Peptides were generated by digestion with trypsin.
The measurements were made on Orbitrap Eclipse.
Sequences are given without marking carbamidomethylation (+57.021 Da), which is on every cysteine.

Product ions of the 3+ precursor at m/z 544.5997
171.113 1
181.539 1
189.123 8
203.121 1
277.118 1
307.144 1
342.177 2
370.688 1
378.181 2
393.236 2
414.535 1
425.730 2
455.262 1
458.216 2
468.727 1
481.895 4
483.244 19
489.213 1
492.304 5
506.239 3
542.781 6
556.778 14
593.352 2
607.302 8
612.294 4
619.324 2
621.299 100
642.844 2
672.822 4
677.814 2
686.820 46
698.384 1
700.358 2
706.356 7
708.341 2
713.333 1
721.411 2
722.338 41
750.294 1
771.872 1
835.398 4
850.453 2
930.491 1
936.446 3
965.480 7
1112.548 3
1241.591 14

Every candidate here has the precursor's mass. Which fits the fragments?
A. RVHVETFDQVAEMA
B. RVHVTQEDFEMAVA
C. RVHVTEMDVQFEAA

(B)

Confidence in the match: very high, 99%
What each peak is:
621.299,b10^2
686.820,b11^2
722.338,b12^2
483.244,b8^2
556.778,b9^2
1241.591,b10
189.123,y2
965.480,b8
492.304,b4
612.294,b10-H2O^2
1112.548,b9
850.453,b7
721.411,b6
677.814,b11-H2O^2
393.236,b3
425.730,b7^2
593.352,b5
277.118,internal FE
713.333,b12-H2O^2
171.113,y2-H2O
771.872,b13^2